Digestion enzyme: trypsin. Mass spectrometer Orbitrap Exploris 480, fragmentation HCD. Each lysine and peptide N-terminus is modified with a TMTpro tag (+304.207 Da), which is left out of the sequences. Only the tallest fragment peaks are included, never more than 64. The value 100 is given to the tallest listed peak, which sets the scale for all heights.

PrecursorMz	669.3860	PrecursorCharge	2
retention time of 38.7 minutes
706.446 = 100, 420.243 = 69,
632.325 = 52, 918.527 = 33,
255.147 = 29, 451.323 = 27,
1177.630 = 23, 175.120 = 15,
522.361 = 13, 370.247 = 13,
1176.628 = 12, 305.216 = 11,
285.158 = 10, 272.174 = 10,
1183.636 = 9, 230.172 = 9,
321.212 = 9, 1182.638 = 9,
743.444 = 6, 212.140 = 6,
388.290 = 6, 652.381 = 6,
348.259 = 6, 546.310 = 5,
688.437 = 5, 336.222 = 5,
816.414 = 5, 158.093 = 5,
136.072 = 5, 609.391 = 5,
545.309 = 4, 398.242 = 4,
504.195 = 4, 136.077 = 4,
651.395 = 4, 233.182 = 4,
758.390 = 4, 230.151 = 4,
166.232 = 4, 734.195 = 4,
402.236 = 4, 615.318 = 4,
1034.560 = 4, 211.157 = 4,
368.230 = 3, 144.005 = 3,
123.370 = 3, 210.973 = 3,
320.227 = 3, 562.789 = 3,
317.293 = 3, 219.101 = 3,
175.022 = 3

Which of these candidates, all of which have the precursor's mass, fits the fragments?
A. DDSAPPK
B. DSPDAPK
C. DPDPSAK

Which one? C, DPDPSAK. The matched b and y ions number 3 for A, 3 for B and 8 for C.

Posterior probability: 0.99
Fragment annotation: whole tag 305.22, y5-H2O^2 402.24, b1 420.24, y1 451.32, y2 522.36, y3 609.39, b3 632.33, y4-H2O 688.44, y4 706.45, b5 816.41, y6 918.53